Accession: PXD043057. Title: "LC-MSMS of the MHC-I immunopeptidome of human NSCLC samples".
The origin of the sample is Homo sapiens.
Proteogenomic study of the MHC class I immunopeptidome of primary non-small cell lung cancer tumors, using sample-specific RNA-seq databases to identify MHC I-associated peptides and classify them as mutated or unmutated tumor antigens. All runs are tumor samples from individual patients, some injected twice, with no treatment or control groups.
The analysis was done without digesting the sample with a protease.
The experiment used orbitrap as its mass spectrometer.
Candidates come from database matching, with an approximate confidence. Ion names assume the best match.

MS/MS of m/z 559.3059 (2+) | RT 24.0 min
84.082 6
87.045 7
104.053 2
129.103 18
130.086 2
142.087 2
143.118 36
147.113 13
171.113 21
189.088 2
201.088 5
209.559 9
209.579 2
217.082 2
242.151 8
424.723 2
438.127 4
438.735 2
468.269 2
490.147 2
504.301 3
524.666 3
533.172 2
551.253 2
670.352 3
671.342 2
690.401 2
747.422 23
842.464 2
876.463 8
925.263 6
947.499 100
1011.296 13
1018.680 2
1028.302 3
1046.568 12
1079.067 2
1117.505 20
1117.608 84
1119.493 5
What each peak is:
84.082 K-NH3 immonium
104.053 M immonium
129.103 y1-H2O
130.086 y1-NH3
143.118 a2
147.113 y1
171.113 b2
201.088 int AE
242.151 b3
438.735 y8^2
690.401 y6
747.422 y7
876.463 y8
947.499 y9
1046.568 y10
1117.608 parent
Possible identities:
* AVAEGAKNVMK 0.99
Bond coverage: 6 of 10
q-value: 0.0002
Taxon: Homo sapiens
Observed mass: 1116.597 Da
Residues the ladder does not order: A6-M10